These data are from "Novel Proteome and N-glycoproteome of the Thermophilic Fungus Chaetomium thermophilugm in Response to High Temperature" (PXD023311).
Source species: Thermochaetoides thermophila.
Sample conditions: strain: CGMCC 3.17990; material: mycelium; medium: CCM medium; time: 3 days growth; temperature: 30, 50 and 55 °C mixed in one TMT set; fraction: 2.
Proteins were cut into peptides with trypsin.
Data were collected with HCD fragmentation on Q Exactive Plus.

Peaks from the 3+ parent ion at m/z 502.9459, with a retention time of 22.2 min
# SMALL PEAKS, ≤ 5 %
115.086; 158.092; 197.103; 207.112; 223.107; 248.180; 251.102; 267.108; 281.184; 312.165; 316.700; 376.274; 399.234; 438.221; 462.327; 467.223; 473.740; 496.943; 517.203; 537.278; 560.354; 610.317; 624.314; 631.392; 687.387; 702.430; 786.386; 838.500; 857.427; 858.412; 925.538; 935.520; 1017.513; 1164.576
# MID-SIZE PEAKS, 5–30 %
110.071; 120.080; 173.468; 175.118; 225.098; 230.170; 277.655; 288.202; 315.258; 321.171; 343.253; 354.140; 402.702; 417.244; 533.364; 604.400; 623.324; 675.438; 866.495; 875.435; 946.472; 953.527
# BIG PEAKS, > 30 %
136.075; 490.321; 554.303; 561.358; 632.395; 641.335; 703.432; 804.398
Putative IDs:
- (tmt)-IFAAAYSHELR - firm, 99%
Modifications: a TMT 6/10/11-plex tag on the N-terminus | Calculated monoisotopic mass: 1505.8194 Da | Mass error: -2.3 ppm | Cleavages seen: 10 of 10 | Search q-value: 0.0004 | Species: Chaetomium thermophilum | Neutral mass: 1505.816 Da | Residues whose order the peaks leave open: none
Assigned peaks:
m/z 110.071: Imm-H
m/z 120.080: Imm-F
m/z 136.075: Imm-Y
m/z 158.092: y1-NH3
m/z 175.118: y1
m/z 197.103: int SH-CO
m/z 223.107: int YS-CO
m/z 225.098: int SH
m/z 230.170: whole tag
m/z 251.102: int YS
m/z 267.108: int HE
m/z 277.655: y4++
m/z 288.202: y2
m/z 312.165: y5-H2O++
m/z 315.258: a1
m/z 321.171: y5++
m/z 343.253: b1
m/z 354.140: int SHE
m/z 399.234: y3-H2O
m/z 402.702: y6++
m/z 417.244: y3
m/z 438.221: y7++
m/z 462.327: a2
m/z 467.223: int SHEL
m/z 473.740: y8++
m/z 490.321: b2
m/z 496.943: precursor-H2O+++
m/z 517.203: int YSHE
m/z 533.364: a3
m/z 537.278: y4-NH3
m/z 554.303: y4
m/z 561.358: b3
m/z 604.400: a4
m/z 610.317: b9++
m/z 623.324: y5-H2O
m/z 624.314: y5-NH3
m/z 632.395: b4
m/z 641.335: y5
m/z 675.438: a5
m/z 703.432: b5
m/z 786.386: y6-H2O
m/z 804.398: y6
m/z 838.500: a6
m/z 857.427: y7-H2O
m/z 858.412: y7-NH3
m/z 866.495: b6
m/z 875.435: y7
m/z 935.520: b7-H2O
m/z 946.472: y8
m/z 953.527: b7
m/z 1017.513: y9
m/z 1164.576: y10